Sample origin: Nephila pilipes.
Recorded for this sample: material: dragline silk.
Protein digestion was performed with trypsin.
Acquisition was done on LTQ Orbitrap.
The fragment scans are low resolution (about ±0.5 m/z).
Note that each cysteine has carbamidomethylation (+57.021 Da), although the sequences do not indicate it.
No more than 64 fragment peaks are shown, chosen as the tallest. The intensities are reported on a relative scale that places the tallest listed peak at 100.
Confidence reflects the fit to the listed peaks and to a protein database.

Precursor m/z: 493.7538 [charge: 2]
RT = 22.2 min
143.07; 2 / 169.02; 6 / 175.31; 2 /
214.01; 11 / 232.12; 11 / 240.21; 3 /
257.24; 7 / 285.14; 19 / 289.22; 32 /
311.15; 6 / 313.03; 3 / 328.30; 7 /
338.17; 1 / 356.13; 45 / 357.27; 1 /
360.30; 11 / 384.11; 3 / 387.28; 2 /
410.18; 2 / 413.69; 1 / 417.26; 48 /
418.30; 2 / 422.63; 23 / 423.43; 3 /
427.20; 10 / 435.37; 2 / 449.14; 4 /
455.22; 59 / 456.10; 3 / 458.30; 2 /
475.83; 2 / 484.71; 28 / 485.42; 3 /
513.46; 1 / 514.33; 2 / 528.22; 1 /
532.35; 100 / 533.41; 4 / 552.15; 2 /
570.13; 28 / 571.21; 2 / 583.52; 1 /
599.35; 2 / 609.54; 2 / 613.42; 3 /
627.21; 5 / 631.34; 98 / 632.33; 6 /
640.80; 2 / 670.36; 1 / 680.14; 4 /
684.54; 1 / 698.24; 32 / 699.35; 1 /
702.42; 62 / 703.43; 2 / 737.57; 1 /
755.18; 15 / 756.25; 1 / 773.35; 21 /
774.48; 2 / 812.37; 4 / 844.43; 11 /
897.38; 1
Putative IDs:
#1 AAAAAAAAEGGR (99%)
Molecular formula: C39H67N15O15 | Precursor error: -1.1 ppm | Intensity explained: 56% | Backbone bonds with an ion: 8 of 11 | Protein: Major ampullate spidroin 3B variant 1 (MaSp3B1, A0A8X6QY90) | Protein positions: 306-317 | Taxon: Nephila pilipes | Residues whose order the peaks leave open: A7-E9
Peak identities: 214.01 is b3 | 232.12 is y2 | 257.24 is a4 | 285.14 is b4 | 289.22 is y3 | 328.30 is a5 | 356.13 is b5 | 357.27 is b5 M+1 | 422.63 is y10^2 | 427.20 is b6 | 484.71 is p-H2O^2 | 613.42 is y7-H2O | 631.34 is y7 | 632.33 is y7 M+1 | 698.24 is b9 | 699.35 is b9 M+1 | 702.42 is y8 | 703.43 is y8 M+1 | 773.35 is y9 | 774.48 is y9 M+1 | 812.37 is b11 | 844.43 is y10